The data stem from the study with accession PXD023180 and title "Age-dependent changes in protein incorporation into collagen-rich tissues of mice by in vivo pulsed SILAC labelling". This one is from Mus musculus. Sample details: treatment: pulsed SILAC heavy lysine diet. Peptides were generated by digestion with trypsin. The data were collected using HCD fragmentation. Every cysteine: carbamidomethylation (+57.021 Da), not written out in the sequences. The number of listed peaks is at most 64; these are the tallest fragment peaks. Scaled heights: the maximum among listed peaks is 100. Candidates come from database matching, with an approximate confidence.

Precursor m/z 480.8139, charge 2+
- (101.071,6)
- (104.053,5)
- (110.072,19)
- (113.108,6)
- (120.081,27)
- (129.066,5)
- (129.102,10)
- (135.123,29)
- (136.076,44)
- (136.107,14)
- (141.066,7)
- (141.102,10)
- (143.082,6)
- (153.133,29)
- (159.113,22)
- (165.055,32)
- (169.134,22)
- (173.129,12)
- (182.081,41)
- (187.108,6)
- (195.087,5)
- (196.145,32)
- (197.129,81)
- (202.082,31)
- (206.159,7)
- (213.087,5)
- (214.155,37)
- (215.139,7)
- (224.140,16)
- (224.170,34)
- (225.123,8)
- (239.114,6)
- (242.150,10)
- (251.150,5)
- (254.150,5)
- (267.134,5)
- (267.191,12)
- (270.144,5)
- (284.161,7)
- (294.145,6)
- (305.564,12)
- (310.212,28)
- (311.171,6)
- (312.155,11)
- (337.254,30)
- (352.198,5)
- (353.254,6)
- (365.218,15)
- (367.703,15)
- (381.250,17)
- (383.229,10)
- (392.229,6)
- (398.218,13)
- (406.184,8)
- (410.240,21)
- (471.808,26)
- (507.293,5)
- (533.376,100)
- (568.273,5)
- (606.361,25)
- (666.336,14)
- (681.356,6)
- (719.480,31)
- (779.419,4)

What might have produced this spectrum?
  QLSVPVIAK(+6.02) [0.99]

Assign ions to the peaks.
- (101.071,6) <a1>
- (104.053,5) <?>
- (110.072,19) <?>
- (113.108,6) <?>
- (120.081,27) <?>
- (129.066,5) <?>
- (129.102,10) <?>
- (135.123,29) <y1-H2O>
- (136.076,44) <?>
- (136.107,14) <y1-NH3>
- (141.066,7) <?>
- (141.102,10) <?>
- (143.082,6) <?>
- (153.133,29) <y1>
- (159.113,22) <?>
- (165.055,32) <?>
- (169.134,22) <?>
- (173.129,12) <?>
- (182.081,41) <?>
- (187.108,6) <?>
- (195.087,5) <?>
- (196.145,32) <?>
- (197.129,81) <?>
- (202.082,31) <?>
- (206.159,7) <y2-H2O>
- (213.087,5) <?>
- (214.155,37) <a2>
- (215.139,7) <?>
- (224.140,16) <b2-H2O>
- (224.170,34) <y2>
- (225.123,8) <b2-NH3>
- (239.114,6) <?>
- (242.150,10) <b2>
- (251.150,5) <?>
- (254.150,5) <?>
- (267.134,5) <?>
- (267.191,12) <y5 2+>
- (270.144,5) <?>
- (284.161,7) <internal SVP>
- (294.145,6) <?>
- (305.564,12) <?>
- (310.212,28) <internal PVI>
- (311.171,6) <b3-H2O>
- (312.155,11) <b3-NH3>
- (337.254,30) <y3>
- (352.198,5) <?>
- (353.254,6) <?>
- (365.218,15) <?>
- (367.703,15) <?>
- (381.250,17) <internal PVIA>
- (383.229,10) <internal SVPV>
- (392.229,6) <?>
- (398.218,13) <?>
- (406.184,8) <?>
- (410.240,21) <b4-H2O>
- (471.808,26) <precursor-H2O 2+>
- (507.293,5) <b5-H2O>
- (533.376,100) <y5>
- (568.273,5) <?>
- (606.361,25) <b6-H2O>
- (666.336,14) <?>
- (681.356,6) <?>
- (719.480,31) <y7>
- (779.419,4) <?>

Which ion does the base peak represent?
m/z: 533.376 | Ion: y5 | Description: the last 5 residues (PVIAK), charge 1+

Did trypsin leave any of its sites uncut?
Missed cleavages: none.